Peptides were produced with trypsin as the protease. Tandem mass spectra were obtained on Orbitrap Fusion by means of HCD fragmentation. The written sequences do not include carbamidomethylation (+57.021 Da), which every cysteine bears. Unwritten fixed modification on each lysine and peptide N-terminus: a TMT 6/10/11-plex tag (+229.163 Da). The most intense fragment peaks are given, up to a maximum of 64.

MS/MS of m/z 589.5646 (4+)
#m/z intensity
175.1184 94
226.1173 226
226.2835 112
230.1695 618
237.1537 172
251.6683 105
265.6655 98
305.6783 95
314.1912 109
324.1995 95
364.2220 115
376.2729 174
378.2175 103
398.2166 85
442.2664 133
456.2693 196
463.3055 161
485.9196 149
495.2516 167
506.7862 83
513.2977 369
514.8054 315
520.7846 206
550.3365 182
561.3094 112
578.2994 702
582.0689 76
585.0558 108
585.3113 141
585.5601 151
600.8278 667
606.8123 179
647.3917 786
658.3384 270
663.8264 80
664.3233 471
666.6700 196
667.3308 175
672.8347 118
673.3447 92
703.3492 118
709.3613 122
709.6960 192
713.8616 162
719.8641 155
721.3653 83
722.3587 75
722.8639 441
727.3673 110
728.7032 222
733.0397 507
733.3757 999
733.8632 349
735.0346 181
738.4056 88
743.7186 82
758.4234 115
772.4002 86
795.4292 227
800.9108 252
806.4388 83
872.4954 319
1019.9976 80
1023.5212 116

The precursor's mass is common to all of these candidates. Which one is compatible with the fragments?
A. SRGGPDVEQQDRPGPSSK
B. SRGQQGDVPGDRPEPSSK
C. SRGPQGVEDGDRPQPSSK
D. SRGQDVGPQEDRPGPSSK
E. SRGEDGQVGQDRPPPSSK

Option C. Matched b and y ions by option: 9 for A, 8 for B, 22 for C, 8 for D and 7 for E.

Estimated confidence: 99%
Fragment matches: 733.3757 -> b12-18^2, 647.3917 -> y4, 578.2994 -> b9^2, 600.8278 -> y9^2, 230.1695 -> cleaved tag, 664.3233 -> b11^2, 722.8639 -> y11^2, 513.2977 -> b3-17, 733.8632 -> b12-17^2, 872.4954 -> y6, 514.8054 -> y7^2, 658.3384 -> y10^2, 800.9108 -> y13^2, 795.4292 -> b6-17, 226.1173 -> int. PQ, 520.7846 -> b8^2, 456.2693 -> b7^2, 550.3365 -> y3, 606.8123 -> b10^2, 376.2729 -> y1, 237.1537 -> b2^2, 495.2516 -> b12^3, 713.8616 -> y11-18^2, 463.3055 -> y2, 585.5601 -> precursor-17^4+i, 585.3113 -> precursor-17^4, 758.4234 -> y5-17, 314.1912 -> b4^2, 585.0558 -> precursor-18^4, 378.2175 -> b5^2, 265.6655 -> b3^2, 305.6783 -> b4-17^2, 324.1995 -> y4^2, 738.4056 -> b5-17, 772.4002 -> y12^2, 398.2166 -> b6-17^2